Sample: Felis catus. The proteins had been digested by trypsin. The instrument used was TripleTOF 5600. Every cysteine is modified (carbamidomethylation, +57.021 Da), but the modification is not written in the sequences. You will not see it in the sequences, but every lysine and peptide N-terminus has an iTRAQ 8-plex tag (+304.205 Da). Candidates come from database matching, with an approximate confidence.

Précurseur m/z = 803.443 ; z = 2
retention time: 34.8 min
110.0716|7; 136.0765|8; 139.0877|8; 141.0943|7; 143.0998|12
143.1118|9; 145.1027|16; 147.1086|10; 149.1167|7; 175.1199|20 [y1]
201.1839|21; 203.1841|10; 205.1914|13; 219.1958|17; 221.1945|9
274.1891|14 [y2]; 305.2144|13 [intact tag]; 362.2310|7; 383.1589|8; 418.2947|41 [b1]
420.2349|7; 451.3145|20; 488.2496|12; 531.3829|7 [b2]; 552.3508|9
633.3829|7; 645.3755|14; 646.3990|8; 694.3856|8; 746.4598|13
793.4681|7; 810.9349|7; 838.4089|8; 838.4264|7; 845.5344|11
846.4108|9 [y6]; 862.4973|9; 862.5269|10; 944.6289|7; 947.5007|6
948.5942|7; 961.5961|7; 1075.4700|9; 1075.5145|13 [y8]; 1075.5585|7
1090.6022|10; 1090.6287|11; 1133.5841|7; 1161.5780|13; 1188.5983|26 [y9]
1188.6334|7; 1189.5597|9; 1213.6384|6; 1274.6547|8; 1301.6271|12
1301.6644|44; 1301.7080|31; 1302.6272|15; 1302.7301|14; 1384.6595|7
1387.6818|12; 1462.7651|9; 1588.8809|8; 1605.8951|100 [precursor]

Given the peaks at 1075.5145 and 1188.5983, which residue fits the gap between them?
The observed gap, 113.0838, agrees with the residue mass of leucine or isoleucine (L/I), 113.0841.

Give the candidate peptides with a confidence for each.
LLTQEQWEVR (0.99)

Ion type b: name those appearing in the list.
b1 and b2.

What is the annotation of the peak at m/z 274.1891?
m/z 274.1891 is y2: the last 2 residues (VR), charge 1+.